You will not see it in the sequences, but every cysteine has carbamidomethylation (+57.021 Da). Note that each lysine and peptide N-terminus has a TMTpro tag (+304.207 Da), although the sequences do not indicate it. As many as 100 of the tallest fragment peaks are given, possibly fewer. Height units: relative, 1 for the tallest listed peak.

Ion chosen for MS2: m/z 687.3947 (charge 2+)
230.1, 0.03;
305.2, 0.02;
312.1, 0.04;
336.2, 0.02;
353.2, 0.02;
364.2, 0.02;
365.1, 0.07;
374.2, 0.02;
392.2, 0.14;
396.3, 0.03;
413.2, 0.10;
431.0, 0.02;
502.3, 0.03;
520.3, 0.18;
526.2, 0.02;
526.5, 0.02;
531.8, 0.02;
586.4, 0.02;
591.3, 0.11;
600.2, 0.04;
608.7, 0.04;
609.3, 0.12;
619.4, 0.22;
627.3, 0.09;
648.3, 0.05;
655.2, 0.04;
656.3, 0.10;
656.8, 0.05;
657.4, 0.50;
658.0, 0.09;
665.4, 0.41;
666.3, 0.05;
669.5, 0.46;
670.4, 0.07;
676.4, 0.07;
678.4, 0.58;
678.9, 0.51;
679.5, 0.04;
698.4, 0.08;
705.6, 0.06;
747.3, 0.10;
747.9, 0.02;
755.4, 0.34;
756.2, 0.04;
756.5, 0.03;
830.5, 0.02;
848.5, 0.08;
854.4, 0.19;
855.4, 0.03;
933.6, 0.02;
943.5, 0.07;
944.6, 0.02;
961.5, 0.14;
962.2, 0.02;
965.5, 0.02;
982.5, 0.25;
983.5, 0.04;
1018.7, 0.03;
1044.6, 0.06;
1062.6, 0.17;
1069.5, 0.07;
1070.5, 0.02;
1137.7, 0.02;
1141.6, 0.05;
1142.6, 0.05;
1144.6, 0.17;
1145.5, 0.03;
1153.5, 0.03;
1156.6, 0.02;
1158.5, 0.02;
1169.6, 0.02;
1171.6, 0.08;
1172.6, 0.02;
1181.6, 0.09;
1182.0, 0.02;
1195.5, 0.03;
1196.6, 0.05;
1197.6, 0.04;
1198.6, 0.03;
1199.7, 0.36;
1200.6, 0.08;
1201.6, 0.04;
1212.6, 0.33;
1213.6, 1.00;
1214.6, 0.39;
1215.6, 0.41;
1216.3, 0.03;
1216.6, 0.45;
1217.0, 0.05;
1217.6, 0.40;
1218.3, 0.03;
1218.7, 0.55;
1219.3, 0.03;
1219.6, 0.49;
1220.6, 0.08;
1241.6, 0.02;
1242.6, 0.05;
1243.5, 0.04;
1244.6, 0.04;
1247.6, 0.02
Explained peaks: 312.1 y2 +HR, 413.2 y3 +T, 627.3 y5 +TI, 698.4 y6 +A, 755.4 y7 +G, 854.4 y8 +V, 982.5 y9 +Q, 392.2 b1 +S, 520.3 b2 +Q, 619.4 b3 +V, 676.4 b4 +G, 747.3 b5 +A, 848.5 b6 +T, 961.5 b7 +I, 1062.6 b8 +T, 1199.7 b9 +H, 609.3 y5-H2O, 965.5 y9-NH3, 502.3 b2-H2O, 943.5 b7-H2O, 1044.6 b8-H2O, 1181.6 b9-H2O, 364.2 a1, 591.3 a3, 648.3 a4, 933.6 a7, 1171.6 a9, 678.4 parent-H2O^2, 855.4 y8 iso1, 983.5 y9 iso1, 1200.6 b9 iso1
Peptide: SQVGATITHR
Conf.: very high
Lower-ranked matches: n/a
Mods: only the fixed ones
Error: +0.1 ppm
Share of listed intensity explained: 33%
Backbone bonds with an ion: 9 of 9
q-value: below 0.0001
Neutral mass: 1372.775 Da
Order not fixed by the main ion series: none

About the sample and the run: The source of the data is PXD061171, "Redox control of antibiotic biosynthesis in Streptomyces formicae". Sample origin: Streptomyces formicae. Experimental condition: material: whole-cell biomass; medium: SFM agar; time: 5 days growth. Enzyme: trypsin. Instrument used: Orbitrap Eclipse. Fragmentation used: CID. Fragments were measured at unit resolution, so match them within 0.5 m/z.